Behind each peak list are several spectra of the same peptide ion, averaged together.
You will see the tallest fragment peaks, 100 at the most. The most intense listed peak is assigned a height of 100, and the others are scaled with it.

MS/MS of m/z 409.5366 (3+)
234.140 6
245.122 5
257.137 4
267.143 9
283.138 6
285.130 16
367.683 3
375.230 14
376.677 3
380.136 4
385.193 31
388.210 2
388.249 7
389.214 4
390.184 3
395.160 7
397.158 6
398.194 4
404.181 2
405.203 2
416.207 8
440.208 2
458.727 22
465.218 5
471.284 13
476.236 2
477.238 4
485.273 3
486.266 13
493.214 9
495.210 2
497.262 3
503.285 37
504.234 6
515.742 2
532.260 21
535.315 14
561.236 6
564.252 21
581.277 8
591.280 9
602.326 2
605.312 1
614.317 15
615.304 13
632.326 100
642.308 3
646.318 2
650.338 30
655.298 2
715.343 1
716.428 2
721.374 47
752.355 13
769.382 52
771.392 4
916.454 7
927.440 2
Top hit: YFFHEQISR (0.99)
Modified residues: none
Elemental formula: C58H79N15O15
Monoisotopic mass: 1225.5880 Da
Backbone bonds with an ion: 6 of 8
Residues whose order the peaks leave open: I7-R9
Ion assignments: 245.122: y2-NH3+ | 257.137: y6+++ | 283.138: a2+ | 285.130: FH internal | 375.230: y3+ | 376.677: y6-NH3++ | 385.193: y6++ | 395.160: HEQ internal | 458.727: y7++ | 485.273: y4-H2O+ | 503.285: y4+ | 532.260: y8++ | 561.236: FFHE internal | 614.317: y5-H2O+ | 615.304: y5-NH3+ | 632.326: y5+ | 752.355: y6-NH3+ | 769.382: y6+ | 916.454: y7+

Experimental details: Organism(s): Zea mays. Precursor fragmentation: CID.